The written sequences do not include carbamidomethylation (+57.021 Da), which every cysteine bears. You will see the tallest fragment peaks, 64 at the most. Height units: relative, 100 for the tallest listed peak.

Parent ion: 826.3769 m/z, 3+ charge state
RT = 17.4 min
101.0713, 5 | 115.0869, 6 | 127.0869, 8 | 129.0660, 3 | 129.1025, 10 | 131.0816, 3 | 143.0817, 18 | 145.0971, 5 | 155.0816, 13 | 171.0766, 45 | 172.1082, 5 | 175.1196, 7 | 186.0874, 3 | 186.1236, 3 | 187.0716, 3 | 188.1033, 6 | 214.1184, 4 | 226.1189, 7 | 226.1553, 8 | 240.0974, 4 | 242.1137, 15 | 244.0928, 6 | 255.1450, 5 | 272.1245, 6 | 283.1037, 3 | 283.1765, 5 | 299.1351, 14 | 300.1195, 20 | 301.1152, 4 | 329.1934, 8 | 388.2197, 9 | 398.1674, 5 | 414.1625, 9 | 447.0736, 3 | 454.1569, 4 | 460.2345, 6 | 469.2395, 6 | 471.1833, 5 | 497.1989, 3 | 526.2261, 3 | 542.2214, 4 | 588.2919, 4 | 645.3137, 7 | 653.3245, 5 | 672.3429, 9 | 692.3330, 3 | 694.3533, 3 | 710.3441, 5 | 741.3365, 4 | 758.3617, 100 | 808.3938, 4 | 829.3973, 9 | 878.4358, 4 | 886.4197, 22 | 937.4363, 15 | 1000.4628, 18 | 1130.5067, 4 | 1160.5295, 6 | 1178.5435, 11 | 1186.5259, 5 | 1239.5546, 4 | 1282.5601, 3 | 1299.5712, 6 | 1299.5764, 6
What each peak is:
101.0713  imm Q
127.0869  int GP-CO
129.0660  int AG
143.0817  int P(+15.99)G-CO
155.0816  int GP
171.0766  int P(+15.99)G
175.1196  y1
186.0874  int GQ
186.1236  int KG
187.0716  int DA
226.1189  int AGP
226.1553  int PK
242.1137  int PGS
244.0928  b3
255.1450  y2-NH3
283.1037  b4-H2O
283.1765  int GPK
299.1351  int P(+15.99)GQ
300.1195  int P(+15.99)GE
301.1152  b4
329.1934  y3
398.1674  b5
414.1625  int P(+15.99)GEN
460.2345  y4
471.1833  int P(+15.99)GENG
526.2261  b7
542.2214  int P(+15.99)GENGA
588.2919  y5
645.3137  y6
741.3365  y7-NH3
758.3617  y7
808.3938  b10
829.3973  y8
886.4197  y9
937.4363  b11
1000.4628  y10
1160.5295  b14-H2O
1178.5435  b14
1186.5259  y12
1299.5764  y13
First choice: GDAGPAGPKGEPGSP(+15.99)GENGAP(+15.99)GQMGPR (confidence 90%)
Chemical formula: C100H157N33O39S
Precursor mass error: +2.1 ppm
Cleavages seen: 17 of 26
From protein: Collagen type I alpha 1 chain (COL1A1, A0A9L0RB71)
Protein positions: 269-295
Taxon: Equus caballus
Order taken from the database: G1-A3, A6-G7, P8-G10, P12-S14, G16-E17, G25-P26

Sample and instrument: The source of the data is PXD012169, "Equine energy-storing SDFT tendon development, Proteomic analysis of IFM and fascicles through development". Origin (species): Equus caballus. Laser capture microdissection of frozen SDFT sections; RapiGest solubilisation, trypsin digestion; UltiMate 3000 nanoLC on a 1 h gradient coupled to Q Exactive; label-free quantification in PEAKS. Sample details: material: superficial digital flexor tendon fascicles; time: 0-1 month. The digesting enzyme was trypsin. Mass spectrometer used: Q Exactive.